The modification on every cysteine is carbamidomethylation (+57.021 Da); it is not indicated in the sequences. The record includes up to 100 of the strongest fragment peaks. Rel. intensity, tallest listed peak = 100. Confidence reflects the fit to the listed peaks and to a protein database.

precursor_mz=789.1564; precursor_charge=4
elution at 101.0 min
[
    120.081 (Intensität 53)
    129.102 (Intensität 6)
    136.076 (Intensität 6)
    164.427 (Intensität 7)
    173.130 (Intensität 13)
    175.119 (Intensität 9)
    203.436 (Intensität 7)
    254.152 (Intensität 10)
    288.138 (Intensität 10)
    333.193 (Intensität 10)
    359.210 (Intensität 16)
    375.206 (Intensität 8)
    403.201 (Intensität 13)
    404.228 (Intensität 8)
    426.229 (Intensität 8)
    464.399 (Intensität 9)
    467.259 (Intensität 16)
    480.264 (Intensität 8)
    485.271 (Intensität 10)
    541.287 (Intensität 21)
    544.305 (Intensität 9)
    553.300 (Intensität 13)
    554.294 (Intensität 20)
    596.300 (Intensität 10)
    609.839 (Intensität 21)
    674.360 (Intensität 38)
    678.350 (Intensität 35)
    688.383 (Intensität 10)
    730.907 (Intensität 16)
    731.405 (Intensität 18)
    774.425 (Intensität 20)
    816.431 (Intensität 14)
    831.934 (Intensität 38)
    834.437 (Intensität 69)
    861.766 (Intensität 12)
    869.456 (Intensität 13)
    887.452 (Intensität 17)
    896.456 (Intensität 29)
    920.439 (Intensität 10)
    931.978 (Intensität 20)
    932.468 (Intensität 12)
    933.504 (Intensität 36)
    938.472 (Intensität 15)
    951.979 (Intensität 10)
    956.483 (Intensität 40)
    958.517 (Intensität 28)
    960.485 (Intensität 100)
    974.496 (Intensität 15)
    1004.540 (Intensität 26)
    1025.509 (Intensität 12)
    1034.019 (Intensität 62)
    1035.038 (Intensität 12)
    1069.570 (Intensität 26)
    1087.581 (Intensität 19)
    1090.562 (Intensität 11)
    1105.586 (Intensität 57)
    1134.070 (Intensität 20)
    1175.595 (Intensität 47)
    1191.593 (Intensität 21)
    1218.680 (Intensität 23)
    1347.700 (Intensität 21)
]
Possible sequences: {"LGTAAASPFASLFGAEDSLEITAVGVHHAASR": "99%"}
Formula: C139H217N39O45; Explained intensity: 78%; Bonds covered: 22 of 31; Protein: Uncharacterized protein (TGME49_258970, S8F418); Observed mass: 3152.596 Da; Order not shown by the fragments: L1-A6, S7-F9, G25-V26, A30-S31
Fragment matches: 175.12 [y1+]; 333.19 [y3+]; 404.23 [y4+]; 541.29 [y5+]; 678.35 [y6+]; 834.44 [y8+]; 933.50 [y9+]; 467.26 [y9++]; 1004.54 [y10+]; 1105.59 [y11+]; 553.30 [y11++]; 1218.68 [y12+]; 609.84 [y12++]; 1347.70 [y13+]; 674.36 [y13++]; 730.91 [y14++]; 774.43 [y15++]; 831.93 [y16++]; 896.46 [y17++]; 931.98 [y18++]; 960.49 [y19++]; 1034.02 [y20++]; 1090.56 [y21++]; 1134.07 [y22++]; 485.27 [b6+]; 816.43 [b9+]; 887.45 [b10+]; 974.50 [b11+]; 1087.58 [b12+]; 951.98 [y19-NH3++]; 1025.51 [y20-NH3++]; 254.15 [b3-H2O+]; 554.29 [b7-H2O+]; 869.46 [b10-H2O+]; 956.48 [b11-H2O+]; 1069.57 [b12-H2O+]; 403.20 [internal ASPF]; 120.08 [immonium F]; 731.41 [y14++ iso1]

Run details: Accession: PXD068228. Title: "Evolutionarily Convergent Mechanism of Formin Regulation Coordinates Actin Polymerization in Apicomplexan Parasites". The biological material was derived from Toxoplasma gondii ME49. The sample: strain: ME49; extract: in-gel tryptic digest. Proteolysis: trypsin. The instrument was Orbitrap Eclipse.